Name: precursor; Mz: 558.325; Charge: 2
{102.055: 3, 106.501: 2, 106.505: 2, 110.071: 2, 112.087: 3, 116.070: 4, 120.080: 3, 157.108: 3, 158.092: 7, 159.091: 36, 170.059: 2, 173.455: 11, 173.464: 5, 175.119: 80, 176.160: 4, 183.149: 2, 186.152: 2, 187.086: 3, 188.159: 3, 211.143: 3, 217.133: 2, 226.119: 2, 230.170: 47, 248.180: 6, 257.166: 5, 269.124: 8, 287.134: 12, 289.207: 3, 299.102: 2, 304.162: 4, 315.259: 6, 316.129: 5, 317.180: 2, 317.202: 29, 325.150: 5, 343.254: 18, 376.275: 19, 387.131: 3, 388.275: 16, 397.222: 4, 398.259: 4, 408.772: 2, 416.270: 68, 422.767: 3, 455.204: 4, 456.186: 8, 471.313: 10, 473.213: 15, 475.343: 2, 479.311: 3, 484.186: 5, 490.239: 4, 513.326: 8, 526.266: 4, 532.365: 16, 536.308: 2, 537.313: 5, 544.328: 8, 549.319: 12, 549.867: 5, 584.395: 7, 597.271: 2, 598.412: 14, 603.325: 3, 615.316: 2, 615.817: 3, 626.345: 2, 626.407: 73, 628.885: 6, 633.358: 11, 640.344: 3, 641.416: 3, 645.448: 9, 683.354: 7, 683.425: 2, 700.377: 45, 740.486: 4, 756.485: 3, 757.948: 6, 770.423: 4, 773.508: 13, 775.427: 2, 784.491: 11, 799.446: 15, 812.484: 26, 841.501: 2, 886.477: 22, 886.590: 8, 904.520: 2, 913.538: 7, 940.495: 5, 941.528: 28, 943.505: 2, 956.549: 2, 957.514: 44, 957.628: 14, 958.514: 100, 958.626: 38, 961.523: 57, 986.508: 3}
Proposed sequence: (+229.16)-SVPIWER
Probability: 0.99
Competing matches: none
Modifications: a TMT 6/10/11-plex tag on the N-terminus; Formula: C49[13C]4H83N12[15N]O13; Calculated mass: 1114.6338 Da; Intensity explained: 51%; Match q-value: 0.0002
Identified fragments:
175.119	y1+
304.162	y2+
490.239	y3+
603.325	y4+
700.377	y5+
799.446	y6+
317.202	b1+
416.270	b2+
513.326	b3+
626.407	b4+
812.484	b5+
941.528	b6+
157.108	y1-H2O+
158.092	y1-NH3+
287.134	y2-NH3+
473.213	y3-NH3+
683.354	y5-NH3+
398.259	b2-H2O+
289.207	a1+
388.275	a2+
598.412	a4+
784.491	a5+
913.538	a6+
549.319	precursor-H2O++
183.149	int(PI-CO)
211.143	int(PI)
316.129	int(WE)
397.222	int(PIW)
526.266	int(PIWE)
102.055	imm. E
112.087	imm. R-NH3
159.091	imm. W
230.170	whole tag

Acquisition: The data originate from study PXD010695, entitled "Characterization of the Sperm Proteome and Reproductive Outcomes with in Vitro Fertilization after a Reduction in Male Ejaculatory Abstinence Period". The specimen is from Homo sapiens. Recorded for this sample: material: sperm from semen; clinical group: normal. Digestion was done with trypsin. Run on Orbitrap Fusion, fragmented with HCD.